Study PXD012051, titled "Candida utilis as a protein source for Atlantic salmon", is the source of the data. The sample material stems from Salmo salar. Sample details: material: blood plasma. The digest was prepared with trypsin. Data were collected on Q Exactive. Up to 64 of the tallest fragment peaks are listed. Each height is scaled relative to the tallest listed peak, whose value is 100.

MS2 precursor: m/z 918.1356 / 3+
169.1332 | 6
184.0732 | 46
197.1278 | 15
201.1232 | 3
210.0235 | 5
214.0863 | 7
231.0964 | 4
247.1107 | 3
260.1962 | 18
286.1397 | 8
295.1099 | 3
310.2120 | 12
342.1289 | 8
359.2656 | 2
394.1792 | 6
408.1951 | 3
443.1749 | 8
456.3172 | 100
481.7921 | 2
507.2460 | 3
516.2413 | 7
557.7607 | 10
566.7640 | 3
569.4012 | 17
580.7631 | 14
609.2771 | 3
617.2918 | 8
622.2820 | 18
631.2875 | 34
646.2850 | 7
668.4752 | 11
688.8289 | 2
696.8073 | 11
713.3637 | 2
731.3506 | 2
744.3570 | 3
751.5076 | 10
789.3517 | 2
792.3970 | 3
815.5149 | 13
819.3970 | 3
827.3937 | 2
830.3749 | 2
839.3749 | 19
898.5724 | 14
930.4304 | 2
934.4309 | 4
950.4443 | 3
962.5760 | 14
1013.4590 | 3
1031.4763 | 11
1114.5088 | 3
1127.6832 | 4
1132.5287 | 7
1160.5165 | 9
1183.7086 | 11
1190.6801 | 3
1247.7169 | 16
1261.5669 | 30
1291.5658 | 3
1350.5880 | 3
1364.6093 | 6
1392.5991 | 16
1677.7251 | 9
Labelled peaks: 260.1962 y(2), 359.2656 y(3), 456.3172 y(4), 569.4012 y(5), 668.4752 y(6), 815.5149 y(7), 962.5760 y(8), 481.7921 y(8) 2+, 1190.6801 y(10), 1247.7169 y(11), 443.1749 b(4), 827.3937 b(7), 1031.4763 b(9), 516.2413 b(9) 2+, 1132.5287 b(10), 566.7640 b(10) 2+, 1261.5669 b(11), 631.2875 b(11) 2+, 1392.5991 b(12), 696.8073 b(12) 2+, 1677.7251 b(15), 839.3749 b(15) 2+, 751.5076 y(7)-CH4SO, 898.5724 y(8)-CH4SO, 1183.7086 y(11)-CH4SO, 1013.4590 b(9)-H2O, 507.2460 b(9)-H2O 2+, 1114.5088 b(10)-H2O, 557.7607 b(10)-H2O 2+, 622.2820 b(11)-H2O 2+, 744.3570 b(13)-H2O 2+, 830.3749 b(15)-H2O 2+, 1364.6093 a(12), 169.1332 int(PV-CO), 197.1278 int(PV), 231.0964 int(TE), 247.1107 int(M(ox)V), 286.1397 int(LGD), 295.1099 int(FM(ox)), 310.2120 int(VLP), 342.1289 int(PED), 394.1792 int(FM(ox)V), 408.1951 int(LFM(ox))
Interpretation: TPEDIRDGFTEMLGDLFM(ox)VLPVIK
Confidence: near certain, 99%
Formula: C124H198N28O38S2
Theoretical neutral mass: 2751.3863 Da
Explained intensity: 79%
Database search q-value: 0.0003
Neutral mass: 2751.385 Da